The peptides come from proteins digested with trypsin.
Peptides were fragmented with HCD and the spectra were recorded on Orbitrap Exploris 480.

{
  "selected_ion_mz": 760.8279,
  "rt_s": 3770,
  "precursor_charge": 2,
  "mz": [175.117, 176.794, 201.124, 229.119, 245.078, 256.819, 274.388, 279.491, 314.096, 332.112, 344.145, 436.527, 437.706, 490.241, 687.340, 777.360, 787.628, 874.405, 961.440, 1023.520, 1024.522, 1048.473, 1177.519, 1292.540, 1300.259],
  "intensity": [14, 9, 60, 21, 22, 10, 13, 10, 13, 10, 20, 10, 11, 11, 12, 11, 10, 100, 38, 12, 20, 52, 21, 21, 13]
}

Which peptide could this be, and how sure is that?
DIDESSPGTEWER [very strong]

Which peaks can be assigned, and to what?
175.117 y_1
201.124 a_2
229.119 b_2
245.078 internal DE
314.096 internal DES-H2O
332.112 internal DES
344.145 b_3
437.706 y_7(2+)
490.241 y_3
777.360 y_6
874.405 y_7
961.440 y_8
1048.473 y_9
1177.519 y_10
1292.540 y_11

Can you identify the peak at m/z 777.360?
m/z 777.360 represents y_6, namely the last 6 residues (GTEWER), charge 1+.

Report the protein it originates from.
Clathrin light chain A (Clta, O08585), residues 188 to 200.

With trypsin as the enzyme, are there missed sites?
Missed sites: 0.

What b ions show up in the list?
b2 and b3.